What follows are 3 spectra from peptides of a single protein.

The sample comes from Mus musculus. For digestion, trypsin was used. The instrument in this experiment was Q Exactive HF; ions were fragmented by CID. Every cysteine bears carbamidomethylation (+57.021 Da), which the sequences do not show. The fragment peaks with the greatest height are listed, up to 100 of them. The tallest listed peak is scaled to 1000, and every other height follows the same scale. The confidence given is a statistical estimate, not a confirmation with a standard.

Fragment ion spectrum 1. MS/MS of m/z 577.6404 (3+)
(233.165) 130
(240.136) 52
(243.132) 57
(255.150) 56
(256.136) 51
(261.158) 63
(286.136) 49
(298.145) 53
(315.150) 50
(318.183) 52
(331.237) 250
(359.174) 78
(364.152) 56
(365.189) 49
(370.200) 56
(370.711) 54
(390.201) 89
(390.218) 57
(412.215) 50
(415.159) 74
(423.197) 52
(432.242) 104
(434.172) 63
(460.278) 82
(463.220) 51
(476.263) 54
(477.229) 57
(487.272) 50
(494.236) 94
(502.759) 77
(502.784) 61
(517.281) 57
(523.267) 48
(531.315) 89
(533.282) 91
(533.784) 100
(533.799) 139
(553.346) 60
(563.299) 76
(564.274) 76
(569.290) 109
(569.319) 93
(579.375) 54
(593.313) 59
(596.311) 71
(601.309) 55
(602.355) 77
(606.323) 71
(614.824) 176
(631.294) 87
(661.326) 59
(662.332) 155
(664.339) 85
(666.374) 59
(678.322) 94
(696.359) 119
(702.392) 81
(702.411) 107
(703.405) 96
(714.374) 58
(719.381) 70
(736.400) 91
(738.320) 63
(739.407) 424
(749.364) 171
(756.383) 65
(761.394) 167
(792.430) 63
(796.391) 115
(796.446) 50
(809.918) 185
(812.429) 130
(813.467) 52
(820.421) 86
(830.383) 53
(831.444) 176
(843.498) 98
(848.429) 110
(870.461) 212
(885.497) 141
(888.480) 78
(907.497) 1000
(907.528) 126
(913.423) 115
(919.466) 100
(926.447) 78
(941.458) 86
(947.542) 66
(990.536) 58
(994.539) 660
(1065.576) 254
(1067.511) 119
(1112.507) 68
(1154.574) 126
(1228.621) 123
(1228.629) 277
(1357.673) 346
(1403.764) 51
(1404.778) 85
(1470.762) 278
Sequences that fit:
1. IFLEYASPAHAVDAVK - 99%
What each peak is: a2 at 233.165; b2 at 261.158; int EYA at 364.152; int FLE at 390.201; int HAVD at 423.197; y4 at 432.242; int PAHAV at 476.263; y5 at 531.315; y11++ at 533.282; y11++ isotope at 533.784; y6 at 602.355; y12++ at 614.824; b6-H2O at 719.381; y7 at 739.407; y8-H2O at 792.430; y9 at 907.497; y10 at 994.539; y11 at 1065.576; y12 at 1228.629; y13 at 1357.673; y14 at 1470.762

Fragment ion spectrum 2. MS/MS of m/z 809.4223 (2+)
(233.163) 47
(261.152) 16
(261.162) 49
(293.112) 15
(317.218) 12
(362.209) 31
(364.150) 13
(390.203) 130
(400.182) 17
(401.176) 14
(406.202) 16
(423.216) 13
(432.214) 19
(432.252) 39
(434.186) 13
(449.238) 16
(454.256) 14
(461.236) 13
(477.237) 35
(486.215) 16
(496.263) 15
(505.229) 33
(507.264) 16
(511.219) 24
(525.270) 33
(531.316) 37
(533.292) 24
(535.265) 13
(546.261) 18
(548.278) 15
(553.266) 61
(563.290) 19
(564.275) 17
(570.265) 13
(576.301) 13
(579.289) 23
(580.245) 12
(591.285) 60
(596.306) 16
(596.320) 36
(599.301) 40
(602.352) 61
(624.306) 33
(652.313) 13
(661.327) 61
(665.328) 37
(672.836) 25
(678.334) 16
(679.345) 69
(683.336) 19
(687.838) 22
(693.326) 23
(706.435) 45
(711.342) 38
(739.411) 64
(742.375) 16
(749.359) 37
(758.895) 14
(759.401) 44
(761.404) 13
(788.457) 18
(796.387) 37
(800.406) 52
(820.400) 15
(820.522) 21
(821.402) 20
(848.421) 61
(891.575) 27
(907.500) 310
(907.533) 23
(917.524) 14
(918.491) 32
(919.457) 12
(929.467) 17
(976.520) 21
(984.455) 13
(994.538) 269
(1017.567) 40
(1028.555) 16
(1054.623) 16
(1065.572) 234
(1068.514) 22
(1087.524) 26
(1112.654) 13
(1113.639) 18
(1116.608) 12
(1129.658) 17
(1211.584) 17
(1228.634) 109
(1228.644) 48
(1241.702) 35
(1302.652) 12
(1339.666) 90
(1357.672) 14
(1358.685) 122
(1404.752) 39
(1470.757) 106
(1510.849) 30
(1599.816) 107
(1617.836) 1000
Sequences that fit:
1. FLEYASPAHAVDAVK - 99%
What each peak is: a2 at 233.163; b2 at 261.162; int EY at 293.112; y3 at 317.218; a3 at 362.209; int EYA at 364.150; b3 at 390.203; int LEY at 406.202; y4 at 432.252; y9++ at 454.256; int LEYA at 477.237; a4 at 525.270; y5 at 531.316; y11++ at 533.292; b4-H2O at 535.265; b4 at 553.266; a5 at 596.306; y6 at 602.352; b5 at 624.306; y13++ at 679.345; b6-H2O at 693.326; b6 at 711.342; y7 at 739.411; prec-H2O++ at 800.406; y9 at 907.500; y10-H2O at 976.520; y10 at 994.538; y11 at 1065.572; b10 at 1087.524; y12 at 1228.634; y13-H2O at 1339.666; y13 at 1357.672; y14 at 1470.757; prec at 1617.836

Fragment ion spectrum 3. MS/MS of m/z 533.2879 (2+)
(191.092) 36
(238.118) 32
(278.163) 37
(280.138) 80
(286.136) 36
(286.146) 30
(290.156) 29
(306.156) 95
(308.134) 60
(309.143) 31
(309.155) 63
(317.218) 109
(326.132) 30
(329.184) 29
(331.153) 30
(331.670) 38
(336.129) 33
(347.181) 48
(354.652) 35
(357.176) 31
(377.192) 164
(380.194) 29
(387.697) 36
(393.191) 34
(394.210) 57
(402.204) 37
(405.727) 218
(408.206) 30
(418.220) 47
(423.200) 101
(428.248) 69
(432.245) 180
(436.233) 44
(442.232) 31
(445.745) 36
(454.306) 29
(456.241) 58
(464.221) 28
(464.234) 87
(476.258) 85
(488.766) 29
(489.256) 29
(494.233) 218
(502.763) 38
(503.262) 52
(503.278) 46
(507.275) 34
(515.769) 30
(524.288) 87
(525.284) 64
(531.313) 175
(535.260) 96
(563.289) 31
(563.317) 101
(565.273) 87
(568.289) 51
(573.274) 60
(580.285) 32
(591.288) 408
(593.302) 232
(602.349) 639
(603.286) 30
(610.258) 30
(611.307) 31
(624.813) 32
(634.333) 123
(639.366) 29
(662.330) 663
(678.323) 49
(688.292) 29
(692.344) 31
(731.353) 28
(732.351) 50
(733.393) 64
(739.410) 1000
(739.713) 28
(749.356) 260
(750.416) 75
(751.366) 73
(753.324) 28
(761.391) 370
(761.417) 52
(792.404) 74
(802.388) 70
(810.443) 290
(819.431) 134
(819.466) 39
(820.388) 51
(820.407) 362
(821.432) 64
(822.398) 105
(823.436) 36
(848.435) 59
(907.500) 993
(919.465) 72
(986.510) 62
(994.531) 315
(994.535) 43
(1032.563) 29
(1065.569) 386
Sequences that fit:
1. ASPAHAVDAVK - 99%
What each peak is: b3-H2O at 238.118; int AHA at 280.138; int PAH at 306.156; b4-H2O at 309.155; y3 at 317.218; int AVDA at 357.176; int PAHA at 377.192; y8++ at 405.727; int HAVD at 423.200; y4 at 432.245; a5 at 436.233; y9-NH3++ at 445.745; b5 at 464.221; int PAHAV at 476.258; y10-H2O++ at 488.766; y10-NH3++ at 489.256; prec-H2O++ at 524.288; y5 at 531.313; b6 at 535.260; int PAHAVD at 591.288; y6 at 602.349; b7 at 634.333; b8-H2O at 731.353; y7 at 739.410; b8 at 749.356; a9 at 792.404; b9-H2O at 802.388; y8 at 810.443; b9 at 820.388; y9 at 907.500; b10 at 919.465; y10 at 994.531; prec at 1065.569

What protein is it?
Eukaryotic translation initiation factor 3 subunit B (Eif3b, Q8JZQ9).

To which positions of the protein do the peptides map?
IFLEYASPAHAVDAVK (222-237), FLEYASPAHAVDAVK (223-237), ASPAHAVDAVK (227-237).

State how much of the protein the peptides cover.
The coverage comes to 16 of 803 residues, or 2%.